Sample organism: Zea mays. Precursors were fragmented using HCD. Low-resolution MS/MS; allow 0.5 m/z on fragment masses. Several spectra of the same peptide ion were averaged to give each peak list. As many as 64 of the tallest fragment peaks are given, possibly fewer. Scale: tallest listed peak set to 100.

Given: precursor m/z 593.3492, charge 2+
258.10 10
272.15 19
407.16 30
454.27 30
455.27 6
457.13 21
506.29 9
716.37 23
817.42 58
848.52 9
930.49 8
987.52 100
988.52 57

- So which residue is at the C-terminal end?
  Residue: lysine (K).

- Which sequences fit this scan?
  {"VVGITLPVMEK": "99%"}

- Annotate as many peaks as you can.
  258.10 is y(2)-H2O, 407.16 is y(3), 506.29 is y(4), 716.37 is y(6), 817.42 is y(7), 930.49 is y(8), 987.52 is y(9), 988.52 is y(9) M+1

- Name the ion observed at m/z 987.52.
  The signal at m/z 987.52 is annotated y(9): the last 9 residues (GITLPVMEK), charge 1+.

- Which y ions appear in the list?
  y3, y4, y6, y7, y8 and y9.